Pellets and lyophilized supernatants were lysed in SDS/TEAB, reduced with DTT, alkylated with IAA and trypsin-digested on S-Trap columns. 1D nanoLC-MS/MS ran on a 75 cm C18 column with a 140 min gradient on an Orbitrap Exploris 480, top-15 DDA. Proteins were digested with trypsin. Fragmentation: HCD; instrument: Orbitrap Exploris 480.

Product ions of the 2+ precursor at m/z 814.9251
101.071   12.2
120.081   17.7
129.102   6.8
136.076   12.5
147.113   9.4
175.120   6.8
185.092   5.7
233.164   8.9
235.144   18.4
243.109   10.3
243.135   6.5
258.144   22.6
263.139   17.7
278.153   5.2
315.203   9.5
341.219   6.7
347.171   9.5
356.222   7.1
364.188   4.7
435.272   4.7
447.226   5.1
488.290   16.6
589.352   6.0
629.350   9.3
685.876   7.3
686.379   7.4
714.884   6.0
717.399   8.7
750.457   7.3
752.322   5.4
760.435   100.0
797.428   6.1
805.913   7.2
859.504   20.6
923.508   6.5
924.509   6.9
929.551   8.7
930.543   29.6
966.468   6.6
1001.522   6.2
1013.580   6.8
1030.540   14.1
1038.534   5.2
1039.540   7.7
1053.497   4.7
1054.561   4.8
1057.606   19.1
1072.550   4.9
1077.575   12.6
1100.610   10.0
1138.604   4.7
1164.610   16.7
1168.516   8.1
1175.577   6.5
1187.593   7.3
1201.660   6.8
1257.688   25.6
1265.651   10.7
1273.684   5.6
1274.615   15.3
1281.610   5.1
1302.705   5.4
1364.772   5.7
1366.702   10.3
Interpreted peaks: 175.120 -> y1 +R, 435.272 -> y3 +LF, 760.435 -> y6 +PEV, 859.504 -> y7 +V, 930.543 -> y8 +A, 1077.575 -> y9 +M[+15.9949], 1164.610 -> y10 +S, 1265.651 -> y11 +T, 1366.702 -> y12 +T, 263.139 -> b2 +VY, 364.188 -> b3 +T, 966.468 -> b9, 1013.580 -> y9-CH4SO, 1100.610 -> y10-CH4SO, 1201.660 -> y11-CH4SO, 1302.705 -> y12-CH4SO, 447.226 -> b4-H2O, 752.322 -> b7-H2O, 235.144 -> a2, 805.913 -> p-H2O²⁺, 120.081 -> Imm-F, 136.076 -> Imm-Y
Suggested sequence: VYTTSM[+15.9949]AVPEVLFR
Est. probability: 99%
PTMs: oxidation on M6 | Chemical formula: C74H117N17O22S | Calculated monoisotopic mass: 1627.8280 Da | Matched intensity: 48% | Backbone bonds with an ion: 10 of 13 | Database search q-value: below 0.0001 | Precursor neutral mass: 1627.836 Da | Order not fixed by the main ion series: V1-Y2, E10-V11, L12-F13
Apparently also in the isolation window: AGNLSDAAAFSFYPAK (2+), giving 147.113 -> y1, 243.109 -> b3, 315.203 -> y3, 1072.550 -> y10, 1274.615 -> y12